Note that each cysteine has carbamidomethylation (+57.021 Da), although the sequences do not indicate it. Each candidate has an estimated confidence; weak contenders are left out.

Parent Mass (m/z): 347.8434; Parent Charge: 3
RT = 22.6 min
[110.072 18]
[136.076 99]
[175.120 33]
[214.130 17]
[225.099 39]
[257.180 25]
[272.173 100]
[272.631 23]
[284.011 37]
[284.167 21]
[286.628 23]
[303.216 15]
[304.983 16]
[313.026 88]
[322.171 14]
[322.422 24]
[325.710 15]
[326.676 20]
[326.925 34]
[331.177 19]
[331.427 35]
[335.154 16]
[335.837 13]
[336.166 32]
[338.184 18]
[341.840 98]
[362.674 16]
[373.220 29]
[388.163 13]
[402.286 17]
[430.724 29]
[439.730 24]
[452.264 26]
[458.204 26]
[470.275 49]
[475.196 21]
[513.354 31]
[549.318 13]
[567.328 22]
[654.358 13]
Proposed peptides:
#1 YSHSPPTPR, very high, 99%
Mods: none | Formula: C46H68N14O14 | Theoretical neutral mass: 1040.5039 Da | Intensity explained: 56% | Bonds covered: 7 of 8 | Neutral mass: 1040.508 Da | Order not shown by the fragments: S2-H3
Peaks accounted for:
[110.072 18] = immonium H
[136.076 99] = immonium Y
[175.120 33] = y1
[214.130 17] = ?
[225.099 39] = internal SH
[257.180 25] = ?
[272.173 100] = y2
[272.631 23] = ?
[284.011 37] = ?
[284.167 21] = y5²⁺
[286.628 23] = b5²⁺
[303.216 15] = ?
[304.983 16] = ?
[313.026 88] = ?
[322.171 14] = ?
[322.422 24] = ?
[325.710 15] = ?
[326.676 20] = ?
[326.925 34] = ?
[331.177 19] = ?
[331.427 35] = ?
[335.154 16] = b6²⁺
[335.837 13] = ?
[336.166 32] = ?
[338.184 18] = ?
[341.840 98] = precursor-H2O³⁺
[362.674 16] = ?
[373.220 29] = y3
[388.163 13] = b3
[402.286 17] = ?
[430.724 29] = y8-H2O²⁺
[439.730 24] = y8²⁺
[452.264 26] = y4-H2O
[458.204 26] = ?
[470.275 49] = y4
[475.196 21] = b4
[513.354 31] = ?
[549.318 13] = y5-H2O
[567.328 22] = y5
[654.358 13] = y6

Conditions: The sample is from Homo sapiens. Fragmentation by HCD.